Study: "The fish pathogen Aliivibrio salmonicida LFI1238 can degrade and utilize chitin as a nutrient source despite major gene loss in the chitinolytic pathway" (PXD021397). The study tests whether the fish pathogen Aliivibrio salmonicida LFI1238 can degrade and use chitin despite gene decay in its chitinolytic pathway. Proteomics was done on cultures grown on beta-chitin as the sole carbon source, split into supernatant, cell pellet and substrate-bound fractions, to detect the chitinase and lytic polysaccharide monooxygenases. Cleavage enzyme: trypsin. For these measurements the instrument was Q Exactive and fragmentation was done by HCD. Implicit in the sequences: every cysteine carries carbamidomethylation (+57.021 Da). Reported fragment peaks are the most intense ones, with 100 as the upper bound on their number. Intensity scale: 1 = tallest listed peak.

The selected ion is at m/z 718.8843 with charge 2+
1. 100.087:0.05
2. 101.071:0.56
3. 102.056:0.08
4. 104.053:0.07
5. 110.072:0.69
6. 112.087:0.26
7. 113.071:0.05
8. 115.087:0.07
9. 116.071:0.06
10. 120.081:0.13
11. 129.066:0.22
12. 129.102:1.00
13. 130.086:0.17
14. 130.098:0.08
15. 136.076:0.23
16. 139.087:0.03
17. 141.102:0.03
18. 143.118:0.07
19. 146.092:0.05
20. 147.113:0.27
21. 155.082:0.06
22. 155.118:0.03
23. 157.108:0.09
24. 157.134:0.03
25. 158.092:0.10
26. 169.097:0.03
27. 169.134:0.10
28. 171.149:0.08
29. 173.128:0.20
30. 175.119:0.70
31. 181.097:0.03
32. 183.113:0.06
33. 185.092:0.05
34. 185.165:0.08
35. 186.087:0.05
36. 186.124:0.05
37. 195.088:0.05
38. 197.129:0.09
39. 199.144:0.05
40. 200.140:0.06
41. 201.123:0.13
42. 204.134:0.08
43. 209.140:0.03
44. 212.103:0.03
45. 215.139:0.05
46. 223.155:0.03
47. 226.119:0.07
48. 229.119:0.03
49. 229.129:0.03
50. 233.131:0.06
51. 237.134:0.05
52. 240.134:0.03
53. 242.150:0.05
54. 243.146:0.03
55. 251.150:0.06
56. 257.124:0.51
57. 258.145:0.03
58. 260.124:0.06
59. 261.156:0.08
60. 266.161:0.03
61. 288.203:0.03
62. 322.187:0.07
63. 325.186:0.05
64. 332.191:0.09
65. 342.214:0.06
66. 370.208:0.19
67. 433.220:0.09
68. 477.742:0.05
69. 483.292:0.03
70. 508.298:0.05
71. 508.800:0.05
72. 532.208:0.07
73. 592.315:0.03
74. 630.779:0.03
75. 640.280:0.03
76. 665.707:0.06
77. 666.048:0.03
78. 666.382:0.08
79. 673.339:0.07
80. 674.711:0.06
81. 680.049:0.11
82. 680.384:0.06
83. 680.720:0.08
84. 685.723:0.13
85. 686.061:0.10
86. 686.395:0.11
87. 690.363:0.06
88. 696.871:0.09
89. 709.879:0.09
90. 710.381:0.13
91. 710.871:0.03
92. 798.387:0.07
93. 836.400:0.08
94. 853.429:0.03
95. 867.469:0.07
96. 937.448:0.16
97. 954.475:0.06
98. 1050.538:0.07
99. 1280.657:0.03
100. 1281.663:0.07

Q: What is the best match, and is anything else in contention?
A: GAQLLTYGTNSRR
Assignment confidence: high

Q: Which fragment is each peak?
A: 101.071 [a2], 112.087 [imm R-NH3], 129.066 [b2], 136.076 [imm Y], 157.108 [y1-H2O], 158.092 [y1-NH3], 175.119 [y1], 229.129 [a3], 257.124 [b3], 342.214 [a4], 370.208 [b4], 477.742 [y8++], 483.292 [b5], 673.339 [y6-NH3], 690.363 [y6], 709.879 [precursor-H2O++], 710.381 [precursor-H2O++ M+1], 836.400 [y7-NH3], 853.429 [y7], 937.448 [y8-NH3], 954.475 [y8], 1050.538 [y9-NH3]

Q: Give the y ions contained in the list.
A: y1, y6, y7 and y8.

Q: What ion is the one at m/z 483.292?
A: m/z 483.292 represents b5, namely the first 5 residues (GAQLL), charge 1+.